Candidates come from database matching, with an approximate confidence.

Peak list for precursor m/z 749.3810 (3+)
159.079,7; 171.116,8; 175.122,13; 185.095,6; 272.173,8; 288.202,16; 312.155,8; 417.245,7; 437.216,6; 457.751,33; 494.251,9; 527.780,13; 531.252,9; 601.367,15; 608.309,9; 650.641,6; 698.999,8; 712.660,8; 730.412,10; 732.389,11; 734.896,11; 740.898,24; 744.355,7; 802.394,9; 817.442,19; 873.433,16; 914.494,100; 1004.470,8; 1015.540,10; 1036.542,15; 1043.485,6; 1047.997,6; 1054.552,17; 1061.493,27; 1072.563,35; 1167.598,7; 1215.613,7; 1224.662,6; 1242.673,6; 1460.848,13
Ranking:
- SSQKELEAMGLGTPSEAIEIR (99%)
PTMs: none
Formula: C94H160N26O35S
Calculated mass: 2245.1260 Da
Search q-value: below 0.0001
Source protein: Isoform 2 of Transforming acidic coiled-coil-containing protein 2 (TACC2, O95359-2)
Position in protein: 313-333
Organism: Homo sapiens
Neutral mass: 2245.121 Da
Order not shown by the fragments: Q3-E7, A17-I18
Explained peaks:
* 175.122 = y1
* 288.202 = y2
* 417.245 = y3
* 437.216 = b8++
* 457.751 = y8++
* 527.780 = y10-H2O++
* 531.252 = b10++
* 601.367 = y5
* 730.412 = y6
* 802.394 = b7
* 817.442 = y7
* 873.433 = b8
* 914.494 = y8
* 1004.470 = b9
* 1015.540 = y9
* 1036.542 = y19++
* 1043.485 = b10-H2O
* 1054.552 = y10-H2O
* 1061.493 = b10
* 1072.563 = y10
* 1224.662 = y12-H2O
* 1242.673 = y12

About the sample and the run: Species in the dataset: Homo sapiens and Mus musculus. Cleavage enzyme: trypsin. Tandem mass spectra were obtained on Q Exactive.